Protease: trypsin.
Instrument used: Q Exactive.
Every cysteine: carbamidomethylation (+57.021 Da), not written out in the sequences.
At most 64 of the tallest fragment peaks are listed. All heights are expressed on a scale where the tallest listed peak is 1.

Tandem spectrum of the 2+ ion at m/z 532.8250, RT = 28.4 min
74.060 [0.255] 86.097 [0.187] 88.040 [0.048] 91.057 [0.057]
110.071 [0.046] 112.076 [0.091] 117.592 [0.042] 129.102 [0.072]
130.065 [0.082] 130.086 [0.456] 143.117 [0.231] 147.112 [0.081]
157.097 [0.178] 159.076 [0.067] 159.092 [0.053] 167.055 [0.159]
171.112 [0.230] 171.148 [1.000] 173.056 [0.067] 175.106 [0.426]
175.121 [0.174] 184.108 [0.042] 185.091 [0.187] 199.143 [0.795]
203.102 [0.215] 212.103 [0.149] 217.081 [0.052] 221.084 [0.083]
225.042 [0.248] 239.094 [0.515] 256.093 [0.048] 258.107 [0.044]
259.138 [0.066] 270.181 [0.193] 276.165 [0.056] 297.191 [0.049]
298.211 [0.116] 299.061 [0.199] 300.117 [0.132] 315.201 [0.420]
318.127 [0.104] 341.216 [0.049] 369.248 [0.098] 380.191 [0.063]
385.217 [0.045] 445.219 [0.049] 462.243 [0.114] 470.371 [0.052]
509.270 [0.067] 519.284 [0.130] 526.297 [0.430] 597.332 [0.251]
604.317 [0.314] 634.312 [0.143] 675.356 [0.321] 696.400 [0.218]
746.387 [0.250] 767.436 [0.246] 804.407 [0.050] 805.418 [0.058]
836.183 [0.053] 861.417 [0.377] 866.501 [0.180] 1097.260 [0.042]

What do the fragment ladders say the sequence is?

Taking the precursor at m/z 532.8250 with its charge of 2+, we get a neutral mass of 1063.635 Da.

Series: y; read from: C-terminus; start: water plus a proton (19.018):
y1 147.112: +128.094 = K
y3 315.201: +168.089 = a mass that would fit A + P
y5 526.297: +211.096 = a mass that would fit N + P
y6 597.332: +71.035 = A
y7 696.400: +99.068 = V
y8 767.436: +71.036 = A
y9 866.501: +99.065 = V
The last y ion falls 198.14 short of MH+, which corresponds to a gap consistent with V + V

b series, N-terminal residue first, counted from a proton (1.007):
b2 199.143: +198.136 = a gap consistent with V + V
b3 298.211: +99.068 = V
b4 369.248: +71.037 = A

That gives <gap 198.136>VAVA<gap 211.096><gap 168.089>K; these steps do not settle the rest.

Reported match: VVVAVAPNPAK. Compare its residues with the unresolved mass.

198.136: VV, 198.137 by calculation
211.096: PN, 211.096 by calculation
168.089: PA, 168.090 by calculation
Peptide mass: 1063.639 Da (calculated).

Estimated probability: 99%
Fragment annotation:
* 171.148 = a2
* 199.143 = b2
* 130.086 = y1-NH3
* 526.297 = y5
* 315.201 = y3
* 597.332 = y6
* 767.436 = y8
* 696.400 = y7
* 270.181 = int. VVA
* 866.501 = y9
* 298.211 = b3
* 369.248 = b4
* 147.112 = y1
* 129.102 = y1-H2O
* 509.270 = y5-NH3
* 380.191 = int. APNP
* 297.191 = y3-H2O
* 341.216 = int. VAVA
Likely co-fragmented peptide: TTDAAAAWTR (2+, m/z 532.26): b2 203.102, y2 276.165, b3 318.127, y3 462.243, y5 604.317, y6 675.356, y7 746.387, y8 861.417